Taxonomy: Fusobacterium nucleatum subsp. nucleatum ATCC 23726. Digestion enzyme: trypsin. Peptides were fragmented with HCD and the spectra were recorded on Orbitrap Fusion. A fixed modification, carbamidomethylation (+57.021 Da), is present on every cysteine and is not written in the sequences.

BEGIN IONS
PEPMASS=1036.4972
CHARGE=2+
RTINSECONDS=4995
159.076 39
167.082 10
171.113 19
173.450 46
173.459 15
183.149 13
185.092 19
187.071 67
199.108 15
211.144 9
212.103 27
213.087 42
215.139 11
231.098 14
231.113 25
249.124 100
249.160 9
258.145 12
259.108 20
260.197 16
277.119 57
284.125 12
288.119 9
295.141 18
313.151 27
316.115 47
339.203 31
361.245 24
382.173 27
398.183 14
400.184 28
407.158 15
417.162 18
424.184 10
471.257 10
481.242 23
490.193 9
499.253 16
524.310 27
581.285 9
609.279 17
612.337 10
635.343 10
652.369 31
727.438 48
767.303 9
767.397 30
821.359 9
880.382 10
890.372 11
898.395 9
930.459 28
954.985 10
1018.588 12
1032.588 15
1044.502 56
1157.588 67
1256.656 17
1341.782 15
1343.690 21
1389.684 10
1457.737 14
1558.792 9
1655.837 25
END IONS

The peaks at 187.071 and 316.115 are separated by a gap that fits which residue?
Here the gap is 129.044, a match for glutamate (E) with its residue mass of 129.043.

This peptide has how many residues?
18 residues long.

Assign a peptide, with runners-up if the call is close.
* DAETPTNSVINYDQYTIK 0.99

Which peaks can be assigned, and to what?
a2 = 159.08, b2 = 187.07, y2 = 260.20, a3 = 288.12, PTN-H2O internal = 295.14, PTN internal = 313.15, b3 = 316.12, y3 = 361.25, PTNS internal = 400.18, YDQ internal = 407.16, b4 = 417.16, PTNSV internal = 499.25, y4 = 524.31, PTNSVI internal = 612.34, y5-NH3 = 635.34, y5 = 652.37, y6 = 767.40, y7 = 930.46, y8 = 1044.50, y9 = 1157.59, y10 = 1256.66, y11 = 1343.69, y12 = 1457.74, y13 = 1558.79, y14 = 1655.84